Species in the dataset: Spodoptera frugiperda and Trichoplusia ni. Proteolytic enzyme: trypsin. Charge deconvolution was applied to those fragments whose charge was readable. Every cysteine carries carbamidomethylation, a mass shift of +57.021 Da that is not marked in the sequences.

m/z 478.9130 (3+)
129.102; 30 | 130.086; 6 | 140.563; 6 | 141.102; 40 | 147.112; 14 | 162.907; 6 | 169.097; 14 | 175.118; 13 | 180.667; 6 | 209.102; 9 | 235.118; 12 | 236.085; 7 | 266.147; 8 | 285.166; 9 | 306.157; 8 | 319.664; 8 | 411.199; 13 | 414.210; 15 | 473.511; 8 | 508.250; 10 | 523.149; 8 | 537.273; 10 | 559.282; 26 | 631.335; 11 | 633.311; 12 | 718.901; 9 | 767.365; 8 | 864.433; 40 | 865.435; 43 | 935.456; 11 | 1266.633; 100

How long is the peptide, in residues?
Residues: 14.

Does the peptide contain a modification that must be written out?
No, there is none to report.

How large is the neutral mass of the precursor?
First m/z − 1.00728, then × 3: 1433.717 Da.

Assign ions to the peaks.
  175.118 y1
  559.282 y5
  767.365 y7
  864.433 y8
  935.456 y9
  1266.633 y12
  169.097 b2
  266.147 b3
  141.102 a2
  209.102 internal HA
  235.118 internal PH
  306.157 internal PHA
  865.435 y8 isotope

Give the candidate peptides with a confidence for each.
APPPHAPHAPSAER
Match probability: 99%
Not ruled out: none in contention

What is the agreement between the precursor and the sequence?
The calculated m/z is 478.9127, so the error is +0.5 ppm.